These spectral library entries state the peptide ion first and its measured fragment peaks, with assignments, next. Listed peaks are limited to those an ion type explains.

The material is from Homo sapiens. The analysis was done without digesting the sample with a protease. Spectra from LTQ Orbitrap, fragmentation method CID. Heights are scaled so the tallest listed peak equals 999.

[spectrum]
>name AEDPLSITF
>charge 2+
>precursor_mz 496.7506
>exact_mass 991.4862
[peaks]
mz[166.086]=121 y1
mz[215.138]=60 internal IT
mz[249.122]=26 y2-H2O
mz[267.133]=539 y2
mz[316.113]=105 b3
mz[380.217]=737 y3
mz[467.249]=802 y4
mz[487.745]=159 precursor-H2O++
mz[508.243]=26 b5-H2O
mz[526.250]=965 b5
mz[595.270]=85 b6-H2O
mz[613.281]=999 b6
mz[677.385]=153 y6
mz[708.355]=42 b7-H2O
mz[726.365]=784 b7
mz[809.404]=51 b8-H2O
mz[827.413]=480 b8
Match probability: 0.99

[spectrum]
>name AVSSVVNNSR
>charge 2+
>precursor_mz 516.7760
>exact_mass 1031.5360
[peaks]
mz[426.234]=342 b5-H2O
mz[431.720]=176 y8++
mz[444.244]=296 b5
mz[490.234]=327 y4
mz[508.264]=368 precursor-NH3++
mz[589.304]=999 y5
mz[688.370]=119 y6
mz[775.404]=93 y7
mz[862.434]=272 y8
Match probability: 0.99

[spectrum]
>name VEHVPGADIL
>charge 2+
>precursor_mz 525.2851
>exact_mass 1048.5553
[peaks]
mz[201.124]=26 a2
mz[229.118]=27 b2
mz[245.186]=32 y2
mz[366.177]=20 b3
mz[403.195]=62 b8++
mz[459.738]=999 b9++
mz[465.246]=155 b4
mz[516.278]=159 precursor-H2O++
mz[585.325]=188 y6
mz[690.357]=76 b7
mz[805.384]=226 b8
mz[918.469]=178 b9
Match probability: 0.99